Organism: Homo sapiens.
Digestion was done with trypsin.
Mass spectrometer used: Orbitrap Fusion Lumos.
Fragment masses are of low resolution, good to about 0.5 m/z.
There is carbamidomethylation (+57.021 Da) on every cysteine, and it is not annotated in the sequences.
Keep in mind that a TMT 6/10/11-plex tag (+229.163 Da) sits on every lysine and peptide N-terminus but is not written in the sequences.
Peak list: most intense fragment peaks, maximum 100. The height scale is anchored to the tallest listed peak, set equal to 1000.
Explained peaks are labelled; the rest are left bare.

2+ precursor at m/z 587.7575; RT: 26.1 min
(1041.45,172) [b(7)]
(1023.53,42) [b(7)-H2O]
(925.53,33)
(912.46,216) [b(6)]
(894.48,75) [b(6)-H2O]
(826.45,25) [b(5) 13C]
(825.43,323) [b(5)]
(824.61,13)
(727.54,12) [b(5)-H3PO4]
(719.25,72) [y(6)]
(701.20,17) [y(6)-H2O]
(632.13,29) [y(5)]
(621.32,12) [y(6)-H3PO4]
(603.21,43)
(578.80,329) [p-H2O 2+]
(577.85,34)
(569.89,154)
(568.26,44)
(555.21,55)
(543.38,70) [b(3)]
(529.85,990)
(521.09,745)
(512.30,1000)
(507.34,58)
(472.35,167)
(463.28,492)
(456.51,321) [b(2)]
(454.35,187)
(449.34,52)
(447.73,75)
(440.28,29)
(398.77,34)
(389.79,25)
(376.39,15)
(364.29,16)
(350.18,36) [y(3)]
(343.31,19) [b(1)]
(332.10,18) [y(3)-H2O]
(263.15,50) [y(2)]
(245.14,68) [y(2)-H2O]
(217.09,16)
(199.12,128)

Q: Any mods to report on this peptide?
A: Yep: phosphorylation on S4.

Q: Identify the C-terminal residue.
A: Aspartate, written D.

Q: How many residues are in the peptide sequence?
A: Residue count: 8.

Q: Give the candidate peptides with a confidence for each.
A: LISS(ph)DSED, probability 0.95

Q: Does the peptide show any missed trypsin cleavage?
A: No, none.

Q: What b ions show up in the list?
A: b1, b2, b3, b5, b6 and b7.